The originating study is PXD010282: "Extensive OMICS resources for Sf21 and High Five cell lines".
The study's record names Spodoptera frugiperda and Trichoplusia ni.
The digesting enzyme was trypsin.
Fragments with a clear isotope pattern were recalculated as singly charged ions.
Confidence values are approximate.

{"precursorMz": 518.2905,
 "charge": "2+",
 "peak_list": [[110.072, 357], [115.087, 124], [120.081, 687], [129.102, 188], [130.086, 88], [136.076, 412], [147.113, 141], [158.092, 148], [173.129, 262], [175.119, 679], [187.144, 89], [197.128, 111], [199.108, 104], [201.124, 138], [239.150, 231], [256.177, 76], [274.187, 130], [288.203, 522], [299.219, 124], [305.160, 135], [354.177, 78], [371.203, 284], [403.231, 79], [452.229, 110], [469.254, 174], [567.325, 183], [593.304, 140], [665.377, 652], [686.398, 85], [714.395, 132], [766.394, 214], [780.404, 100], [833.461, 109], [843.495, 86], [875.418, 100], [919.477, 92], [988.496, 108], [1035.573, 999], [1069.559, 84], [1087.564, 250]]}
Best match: VRDPVFFR
How sure: 0.99
Mods: none; Elemental formula: C49H74N14O11; Calculated monoisotopic mass: 1034.5661 Da; Precursor error: +0.3 ppm; Matched intensity: 56%; Cleavages seen: 5 of 7; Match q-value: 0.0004; Order not fixed by the main ion series: V1-R2, P4-V5
Explained peaks: 120.081 -> immonium F; 158.092 -> y1-NH3+; 175.119 -> y1+; 197.128 -> internal-PV; 239.150 -> b2-NH3+; 256.177 -> b2+; 305.160 -> y2-NH3+; 354.177 -> b3-NH3+; 371.203 -> b3+; 452.229 -> y3-NH3+; 469.254 -> y3+; 567.325 -> b5+; 665.377 -> y5+; 686.398 -> a6+; 714.395 -> b6+; 780.404 -> y6+; 919.477 -> y7-NH3+; 1035.573 -> parent+